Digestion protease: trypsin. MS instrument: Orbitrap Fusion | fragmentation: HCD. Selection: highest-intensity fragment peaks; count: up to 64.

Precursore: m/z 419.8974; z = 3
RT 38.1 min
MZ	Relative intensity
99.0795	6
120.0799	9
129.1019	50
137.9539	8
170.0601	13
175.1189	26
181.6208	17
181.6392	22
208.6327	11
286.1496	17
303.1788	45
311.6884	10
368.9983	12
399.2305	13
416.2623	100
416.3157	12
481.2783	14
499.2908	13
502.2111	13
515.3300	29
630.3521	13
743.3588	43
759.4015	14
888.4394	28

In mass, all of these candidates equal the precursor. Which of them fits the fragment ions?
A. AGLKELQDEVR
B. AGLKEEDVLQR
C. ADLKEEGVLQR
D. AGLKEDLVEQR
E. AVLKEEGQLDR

B fits best. Matched b and y ions per candidate: 4 for A, 10 for B, 6 for C, 5 for D and 1 for E.

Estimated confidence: confident, 99%
Labelled peaks: 175.1189 -> y1+, 303.1788 -> y2+, 416.2623 -> y3+, 208.6327 -> y3++, 515.3300 -> y4+, 630.3521 -> y5+, 759.4015 -> y6+, 888.4394 -> y7+, 499.2908 -> b5+, 743.3588 -> b7+, 286.1496 -> y2-NH3+, 399.2305 -> y3-NH3+, 481.2783 -> b5-H2O+, 502.2111 -> int(KEED)